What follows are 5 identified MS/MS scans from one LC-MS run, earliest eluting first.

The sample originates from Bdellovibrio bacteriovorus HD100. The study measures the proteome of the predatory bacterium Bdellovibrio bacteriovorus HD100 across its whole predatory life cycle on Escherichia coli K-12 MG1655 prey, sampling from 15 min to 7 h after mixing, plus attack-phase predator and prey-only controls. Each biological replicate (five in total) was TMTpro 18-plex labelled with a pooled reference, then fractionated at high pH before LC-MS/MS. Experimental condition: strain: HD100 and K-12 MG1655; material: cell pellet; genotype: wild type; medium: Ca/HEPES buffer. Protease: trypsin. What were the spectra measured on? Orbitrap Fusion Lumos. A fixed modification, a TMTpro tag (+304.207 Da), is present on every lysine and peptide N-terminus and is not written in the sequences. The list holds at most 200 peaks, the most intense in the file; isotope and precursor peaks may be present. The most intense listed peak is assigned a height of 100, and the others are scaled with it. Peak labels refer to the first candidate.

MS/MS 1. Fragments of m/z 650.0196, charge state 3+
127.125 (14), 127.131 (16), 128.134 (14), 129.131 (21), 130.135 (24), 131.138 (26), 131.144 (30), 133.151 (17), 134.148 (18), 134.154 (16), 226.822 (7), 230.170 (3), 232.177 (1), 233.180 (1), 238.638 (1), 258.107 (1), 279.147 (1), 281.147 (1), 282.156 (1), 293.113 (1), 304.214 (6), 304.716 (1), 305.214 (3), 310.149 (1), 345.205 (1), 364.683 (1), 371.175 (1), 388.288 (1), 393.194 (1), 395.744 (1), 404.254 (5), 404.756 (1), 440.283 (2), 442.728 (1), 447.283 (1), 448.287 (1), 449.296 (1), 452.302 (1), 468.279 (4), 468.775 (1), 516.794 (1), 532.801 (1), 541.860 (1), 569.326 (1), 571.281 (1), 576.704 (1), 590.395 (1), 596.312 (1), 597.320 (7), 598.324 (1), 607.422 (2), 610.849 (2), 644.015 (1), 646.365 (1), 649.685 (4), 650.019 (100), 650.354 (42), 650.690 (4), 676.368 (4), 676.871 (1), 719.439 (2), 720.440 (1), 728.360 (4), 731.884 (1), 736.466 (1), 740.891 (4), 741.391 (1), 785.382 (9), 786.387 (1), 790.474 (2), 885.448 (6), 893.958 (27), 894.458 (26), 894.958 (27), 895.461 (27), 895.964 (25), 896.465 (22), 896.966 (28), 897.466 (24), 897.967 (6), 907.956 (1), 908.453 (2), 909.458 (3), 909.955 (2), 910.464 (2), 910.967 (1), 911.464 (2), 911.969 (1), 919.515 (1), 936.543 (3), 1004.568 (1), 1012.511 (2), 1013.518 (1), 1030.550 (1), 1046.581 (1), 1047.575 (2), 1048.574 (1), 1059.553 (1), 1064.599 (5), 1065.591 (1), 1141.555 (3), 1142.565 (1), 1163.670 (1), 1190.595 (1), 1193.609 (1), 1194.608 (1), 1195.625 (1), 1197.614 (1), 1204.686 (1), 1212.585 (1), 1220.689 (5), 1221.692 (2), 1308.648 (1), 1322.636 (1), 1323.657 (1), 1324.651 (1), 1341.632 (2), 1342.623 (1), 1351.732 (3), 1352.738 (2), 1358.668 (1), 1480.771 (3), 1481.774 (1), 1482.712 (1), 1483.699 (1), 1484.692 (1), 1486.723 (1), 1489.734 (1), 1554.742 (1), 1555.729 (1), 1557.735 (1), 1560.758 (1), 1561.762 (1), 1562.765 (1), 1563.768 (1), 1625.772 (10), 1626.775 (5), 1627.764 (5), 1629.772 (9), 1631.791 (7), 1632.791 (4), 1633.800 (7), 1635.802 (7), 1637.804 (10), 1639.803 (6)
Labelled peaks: tag reporter 127.125; tag reporter 127.131; tag reporter 128.134; tag reporter 129.131; tag reporter 130.135; tag reporter 131.138; tag reporter 131.144; tag reporter 133.151; tag reporter 134.148; tag reporter 134.154; y2++ 304.214; y2++ 13C 304.716; cleaved tag 305.214; y4-NH3++ 395.744; y4++ 404.254; y4++ 13C 404.756; a1+ 440.283; b1+ 468.279; y5++ 468.775; y6++ 532.801; a2+ 569.326; y2-NH3+ 590.395; b2+ 597.320; b2+ 13C 598.324; y2+ 607.422; y8++ 610.849; precursor-H2O+++ 644.015; precursor+++ 650.019; precursor+++ 13C 650.354; precursor+++ 13C2 650.690; y9++ 676.368; y9++ 13C 676.871; y3-NH3+ 719.439; y3-NH3+ 13C 720.440; b3+ 728.360; y10-H2O++ 731.884; y3+ 736.466; y10++ 740.891; y10++ 13C 741.391; b4+ 785.382; b4+ 13C 786.387; y4-NH3+ 790.474; y5-NH3+ 919.515; y5+ 936.543; b6+ 1012.511; b6+ 13C 1013.518; y6-H2O+ 1046.581; y6-NH3+ 1047.575; y6-NH3+ 13C 1048.574; y6+ 1064.599; b7+ 1141.555; b7+ 13C 1142.565; y7+ 1163.670; b8+ 1212.585; y8+ 1220.689; y8+ 13C 1221.692; b9+ 1341.632; y9+ 1351.732; y9+ 13C 1352.738; y10+ 1480.771; y10+ 13C 1481.774
ID: YEMGVQEAEKR, probability 99%

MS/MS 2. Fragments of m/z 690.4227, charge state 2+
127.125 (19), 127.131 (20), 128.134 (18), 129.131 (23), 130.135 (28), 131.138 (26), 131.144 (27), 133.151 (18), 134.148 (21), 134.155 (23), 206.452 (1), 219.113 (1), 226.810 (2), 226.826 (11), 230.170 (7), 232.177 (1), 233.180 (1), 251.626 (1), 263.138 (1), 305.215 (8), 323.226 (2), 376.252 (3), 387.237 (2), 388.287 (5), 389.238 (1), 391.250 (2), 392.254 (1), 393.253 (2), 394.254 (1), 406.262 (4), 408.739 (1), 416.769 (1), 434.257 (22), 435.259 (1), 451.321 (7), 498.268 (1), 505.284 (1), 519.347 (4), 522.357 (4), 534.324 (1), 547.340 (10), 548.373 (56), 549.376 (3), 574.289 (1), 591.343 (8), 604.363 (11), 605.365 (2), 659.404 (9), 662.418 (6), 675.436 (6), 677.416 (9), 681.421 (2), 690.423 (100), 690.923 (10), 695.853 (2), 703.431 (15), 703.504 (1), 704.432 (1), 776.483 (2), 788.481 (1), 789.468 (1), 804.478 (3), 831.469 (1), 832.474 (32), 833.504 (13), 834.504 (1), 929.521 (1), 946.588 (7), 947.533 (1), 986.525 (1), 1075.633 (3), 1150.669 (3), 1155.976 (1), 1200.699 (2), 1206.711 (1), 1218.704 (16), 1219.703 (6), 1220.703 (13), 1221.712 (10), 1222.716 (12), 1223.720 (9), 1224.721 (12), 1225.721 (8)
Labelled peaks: tag reporter 127.125; tag reporter 127.131; tag reporter 128.134; tag reporter 129.131; tag reporter 130.135; tag reporter 131.138; tag reporter 131.144; tag reporter 133.151; tag reporter 134.148; tag reporter 134.155; cleaved tag 305.215; a1+ 406.262; y5-NH3++ 408.739; b1+ 434.257; b1+ 13C 435.259; y1+ 451.321; a2+ 519.347; b2+ 547.340; y2+ 548.373; y2+ 13C 549.376; b3+ 604.363; b3+ 13C 605.365; y3-H2O+ 659.404; a4+ 675.436; y3+ 677.416; precursor-H2O++ 681.421; precursor++ 690.423; precursor++ 13C 690.923; b4+ 703.431; b4+ 13C 704.432; y4+ 776.483; a5+ 804.478; b5+ 832.474; y5+ 833.504; y5+ 13C 834.504; b6+ 929.521; y6+ 946.588
ID: EIGVEPK, probability 99%

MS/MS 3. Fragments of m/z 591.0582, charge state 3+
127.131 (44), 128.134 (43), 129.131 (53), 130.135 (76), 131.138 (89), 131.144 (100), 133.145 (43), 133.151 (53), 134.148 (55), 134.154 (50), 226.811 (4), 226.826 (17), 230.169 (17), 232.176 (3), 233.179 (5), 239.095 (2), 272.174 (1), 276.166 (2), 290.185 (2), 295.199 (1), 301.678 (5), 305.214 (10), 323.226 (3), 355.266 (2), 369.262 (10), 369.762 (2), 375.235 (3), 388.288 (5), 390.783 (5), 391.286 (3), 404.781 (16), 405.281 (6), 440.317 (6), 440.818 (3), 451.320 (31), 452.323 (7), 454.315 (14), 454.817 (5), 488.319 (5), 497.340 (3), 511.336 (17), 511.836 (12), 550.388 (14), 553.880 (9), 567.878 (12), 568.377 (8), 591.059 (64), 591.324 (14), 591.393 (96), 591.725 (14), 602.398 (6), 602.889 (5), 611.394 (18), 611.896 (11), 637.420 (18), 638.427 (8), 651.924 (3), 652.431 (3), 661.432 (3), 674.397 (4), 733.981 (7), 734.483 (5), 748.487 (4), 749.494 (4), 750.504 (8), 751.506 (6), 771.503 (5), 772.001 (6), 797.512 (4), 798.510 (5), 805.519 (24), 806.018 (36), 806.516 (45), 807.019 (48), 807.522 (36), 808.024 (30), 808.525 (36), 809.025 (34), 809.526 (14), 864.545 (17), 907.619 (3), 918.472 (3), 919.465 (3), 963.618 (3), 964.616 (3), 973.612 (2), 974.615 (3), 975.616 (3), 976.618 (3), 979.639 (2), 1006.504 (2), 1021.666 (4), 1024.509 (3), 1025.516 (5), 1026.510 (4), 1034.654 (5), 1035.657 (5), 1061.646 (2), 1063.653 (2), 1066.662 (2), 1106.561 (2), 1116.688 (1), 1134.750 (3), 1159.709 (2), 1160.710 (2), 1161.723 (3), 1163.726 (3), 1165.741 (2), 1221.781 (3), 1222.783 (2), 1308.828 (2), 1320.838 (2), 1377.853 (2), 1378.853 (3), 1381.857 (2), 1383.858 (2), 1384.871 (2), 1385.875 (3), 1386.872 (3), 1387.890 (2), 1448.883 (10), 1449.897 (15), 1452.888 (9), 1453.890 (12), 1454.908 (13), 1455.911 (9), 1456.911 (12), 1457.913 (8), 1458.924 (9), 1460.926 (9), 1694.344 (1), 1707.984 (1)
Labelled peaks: tag reporter 127.131; tag reporter 128.134; tag reporter 129.131; tag reporter 130.135; tag reporter 131.138; tag reporter 131.144; tag reporter 133.145; tag reporter 133.151; tag reporter 134.148; tag reporter 134.154; cleaved tag 305.214; b1++ 369.262; b1++ 13C 369.762; b2++ 404.781; b2++ 13C 405.281; y1+ 451.320; y1+ 13C 452.323; b3++ 454.315; b3++ 13C 454.817; b4++ 511.336; b4++ 13C 511.836; y2+ 550.388; b5++ 567.878; b5++ 13C 568.377; precursor+++ 591.059; precursor+++ 13C 591.393; precursor+++ 13C2 591.725; b6++ 611.394; b6++ 13C 611.896; y3+ 637.420; y3+ 13C 638.427; b7-H2O++ 651.924; b7-H2O++ 13C 652.431; y4+ 750.504; y4+ 13C 751.506; y5+ 864.545; b3+ 907.619; y6+ 963.618; y6+ 13C 964.616; b4+ 1021.666; y7+ 1034.654; y7+ 13C 1035.657; b5+ 1134.750; b6+ 1221.781; b6+ 13C 1222.783; b7+ 1320.838
ID: KAVNLSVK, probability 99%

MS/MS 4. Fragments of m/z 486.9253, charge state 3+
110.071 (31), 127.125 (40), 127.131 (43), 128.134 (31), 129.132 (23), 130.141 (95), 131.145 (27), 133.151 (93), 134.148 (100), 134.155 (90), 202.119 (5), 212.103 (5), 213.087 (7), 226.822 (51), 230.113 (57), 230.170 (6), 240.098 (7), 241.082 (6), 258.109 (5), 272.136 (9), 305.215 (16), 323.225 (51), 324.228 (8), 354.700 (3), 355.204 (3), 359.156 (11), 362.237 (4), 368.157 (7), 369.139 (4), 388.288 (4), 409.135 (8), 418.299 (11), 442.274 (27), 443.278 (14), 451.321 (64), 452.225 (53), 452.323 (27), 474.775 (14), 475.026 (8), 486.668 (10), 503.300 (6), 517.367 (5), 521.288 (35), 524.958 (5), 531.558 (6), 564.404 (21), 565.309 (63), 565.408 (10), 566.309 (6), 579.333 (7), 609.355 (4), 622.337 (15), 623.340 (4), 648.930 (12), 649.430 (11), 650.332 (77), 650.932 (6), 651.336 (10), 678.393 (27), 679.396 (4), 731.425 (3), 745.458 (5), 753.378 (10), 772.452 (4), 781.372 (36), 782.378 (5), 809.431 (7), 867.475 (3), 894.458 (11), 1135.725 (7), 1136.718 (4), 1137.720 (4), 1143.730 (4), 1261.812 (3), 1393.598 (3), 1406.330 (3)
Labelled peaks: tag reporter 127.125; tag reporter 127.131; tag reporter 128.134; tag reporter 129.132; tag reporter 130.141; tag reporter 131.145; tag reporter 133.151; tag reporter 134.148; tag reporter 134.155; y2-NH3+ 272.136; cleaved tag 305.215; y3+ 452.225; b2+ 521.288; y4+ 565.309; y4+ 13C 566.309; a3+ 622.337; a3+ 13C 623.340; b3+ 650.332; b3+ 13C 651.336; y5+ 678.393; y5+ 13C 679.396; a4+ 753.378; b4+ 781.372; b4+ 13C 782.378; y6+ 809.431; b5+ 894.458
ID: TDEMLIYNR, probability 98%

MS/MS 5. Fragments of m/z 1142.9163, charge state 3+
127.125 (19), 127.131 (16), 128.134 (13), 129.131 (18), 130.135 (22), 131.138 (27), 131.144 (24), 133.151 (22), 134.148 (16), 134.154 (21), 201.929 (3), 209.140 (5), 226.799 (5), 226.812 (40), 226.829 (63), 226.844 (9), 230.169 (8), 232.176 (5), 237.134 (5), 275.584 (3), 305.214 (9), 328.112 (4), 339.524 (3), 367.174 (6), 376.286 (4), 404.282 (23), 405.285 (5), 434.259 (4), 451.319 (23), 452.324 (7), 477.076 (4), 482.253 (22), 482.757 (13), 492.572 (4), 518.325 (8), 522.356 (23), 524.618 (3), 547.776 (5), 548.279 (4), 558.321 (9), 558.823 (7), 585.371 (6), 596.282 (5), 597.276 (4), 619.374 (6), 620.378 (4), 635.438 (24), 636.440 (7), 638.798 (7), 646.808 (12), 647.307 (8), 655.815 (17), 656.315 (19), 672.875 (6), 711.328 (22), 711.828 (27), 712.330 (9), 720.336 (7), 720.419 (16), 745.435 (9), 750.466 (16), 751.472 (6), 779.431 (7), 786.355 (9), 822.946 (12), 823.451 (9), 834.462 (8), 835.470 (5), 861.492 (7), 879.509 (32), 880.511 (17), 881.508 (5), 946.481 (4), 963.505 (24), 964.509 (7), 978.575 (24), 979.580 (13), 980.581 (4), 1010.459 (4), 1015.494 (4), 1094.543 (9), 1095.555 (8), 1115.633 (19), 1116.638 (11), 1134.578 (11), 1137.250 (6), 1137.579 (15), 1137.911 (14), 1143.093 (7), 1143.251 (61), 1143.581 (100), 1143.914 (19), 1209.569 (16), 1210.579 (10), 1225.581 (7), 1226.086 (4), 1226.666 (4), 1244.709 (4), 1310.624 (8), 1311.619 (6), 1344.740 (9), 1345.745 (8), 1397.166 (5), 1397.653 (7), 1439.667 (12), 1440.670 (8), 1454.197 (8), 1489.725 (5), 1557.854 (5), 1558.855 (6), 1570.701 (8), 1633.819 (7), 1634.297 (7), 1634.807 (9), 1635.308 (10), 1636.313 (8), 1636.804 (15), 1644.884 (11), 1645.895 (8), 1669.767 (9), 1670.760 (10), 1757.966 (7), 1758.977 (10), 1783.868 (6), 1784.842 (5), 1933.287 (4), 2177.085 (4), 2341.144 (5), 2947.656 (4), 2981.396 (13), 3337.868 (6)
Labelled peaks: tag reporter 127.125; tag reporter 127.131; tag reporter 128.134; tag reporter 129.131; tag reporter 130.135; tag reporter 131.138; tag reporter 131.144; tag reporter 133.151; tag reporter 134.148; tag reporter 134.154; int(HV-CO) 209.140; int(HV) 237.134; cleaved tag 305.214; int(TQH) 367.174; a1+ 376.286; b1+ 404.282; b1+ 13C 405.285; y1+ 451.319; y1+ 13C 452.324; b2+ 518.325; y2+ 522.356; y7++ 558.321; y7++ 13C 558.823; b3+ 619.374; b3+ 13C 620.378; y3+ 635.438; y3+ 13C 636.440; y9++ 672.875; b4+ 720.419; y4+ 750.466; y4+ 13C 751.472; y12++ 779.431; y13++ 822.946; y13++ 13C 823.451; b5+ 834.462; b5+ 13C 835.470; y5-H2O+ 861.492; y5+ 879.509; y5+ 13C 880.511; y5+ 13C2 881.508; b6-NH3+ 946.481; b6+ 963.505; b6+ 13C 964.509; y6+ 978.575; y6+ 13C 979.580; y6+ 13C2 980.581; b7+ 1094.543; b7+ 13C 1095.555; y7+ 1115.633; y7+ 13C 1116.638; b8+ 1209.569; b8+ 13C 1210.579; y8-NH3+ 1226.666; b9+ 1310.624; b9+ 13C 1311.619; y9+ 1344.740; y9+ 13C 1345.745; b10+ 1439.667; b10+ 13C 1440.670; y12+ 1557.854; y12+ 13C 1558.855; b11+ 1570.701; y13+ 1644.884; y13+ 13C 1645.895; b12+ 1669.767; b12+ 13C 1670.760; y14+ 1757.966; y14+ 13C 1758.977
ID: VNTTNEMDTEMVISGGVTQHVEDLAK, probability 99%